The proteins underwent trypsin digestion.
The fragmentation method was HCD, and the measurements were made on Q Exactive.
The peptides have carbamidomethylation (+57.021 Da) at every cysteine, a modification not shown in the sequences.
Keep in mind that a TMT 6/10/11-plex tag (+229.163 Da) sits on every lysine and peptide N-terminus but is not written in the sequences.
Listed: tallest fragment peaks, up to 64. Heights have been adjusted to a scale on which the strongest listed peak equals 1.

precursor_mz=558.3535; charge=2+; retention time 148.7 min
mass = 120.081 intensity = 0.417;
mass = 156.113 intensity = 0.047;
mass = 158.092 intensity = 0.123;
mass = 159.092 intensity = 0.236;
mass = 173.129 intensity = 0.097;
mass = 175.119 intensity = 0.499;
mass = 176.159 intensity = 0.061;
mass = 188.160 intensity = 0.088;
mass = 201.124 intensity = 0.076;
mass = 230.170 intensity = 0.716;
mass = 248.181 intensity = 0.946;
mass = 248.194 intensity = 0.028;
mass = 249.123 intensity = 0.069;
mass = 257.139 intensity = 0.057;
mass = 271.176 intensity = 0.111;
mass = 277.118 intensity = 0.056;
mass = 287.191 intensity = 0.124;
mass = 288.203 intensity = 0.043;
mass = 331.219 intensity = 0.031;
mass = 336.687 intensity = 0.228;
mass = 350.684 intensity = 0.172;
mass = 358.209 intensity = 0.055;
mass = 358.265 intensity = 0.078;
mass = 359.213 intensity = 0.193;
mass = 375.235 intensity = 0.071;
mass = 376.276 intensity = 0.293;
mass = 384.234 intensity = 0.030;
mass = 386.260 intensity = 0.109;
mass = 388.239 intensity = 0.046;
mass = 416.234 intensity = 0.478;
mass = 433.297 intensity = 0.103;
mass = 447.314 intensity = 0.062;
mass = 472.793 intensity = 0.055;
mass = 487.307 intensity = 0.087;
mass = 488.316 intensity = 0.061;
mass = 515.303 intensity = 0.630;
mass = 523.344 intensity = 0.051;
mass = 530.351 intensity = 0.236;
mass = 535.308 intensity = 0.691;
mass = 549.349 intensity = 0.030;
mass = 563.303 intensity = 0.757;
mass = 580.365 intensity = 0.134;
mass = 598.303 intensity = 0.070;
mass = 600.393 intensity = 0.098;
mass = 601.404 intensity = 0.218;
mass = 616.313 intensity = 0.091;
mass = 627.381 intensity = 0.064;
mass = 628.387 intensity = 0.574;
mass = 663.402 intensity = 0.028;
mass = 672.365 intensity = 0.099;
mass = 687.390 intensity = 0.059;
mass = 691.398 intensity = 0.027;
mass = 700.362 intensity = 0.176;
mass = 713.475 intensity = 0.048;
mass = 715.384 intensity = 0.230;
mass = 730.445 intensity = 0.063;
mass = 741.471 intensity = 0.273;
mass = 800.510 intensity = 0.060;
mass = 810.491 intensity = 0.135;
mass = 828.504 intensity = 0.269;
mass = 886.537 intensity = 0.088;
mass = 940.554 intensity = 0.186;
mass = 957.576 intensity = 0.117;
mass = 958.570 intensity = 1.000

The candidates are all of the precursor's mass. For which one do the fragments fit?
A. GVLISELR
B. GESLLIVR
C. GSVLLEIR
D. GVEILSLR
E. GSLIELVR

The answer is GVEILSLR, option D.

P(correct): 99%
Annotated peaks:
175.12,y1+
288.20,y2+
375.24,y3+
488.32,y4+
601.40,y5+
730.45,y6+
287.19,b1+
386.26,b2+
515.30,b3+
628.39,b4+
741.47,b5+
828.50,b6+
158.09,y1-NH3+
271.18,y2-NH3+
358.21,y3-NH3+
810.49,b6-H2O+
358.27,a2+
487.31,a3+
600.39,a4+
713.48,a5+
800.51,a6+
549.35,p-H2O++
230.17,whole tag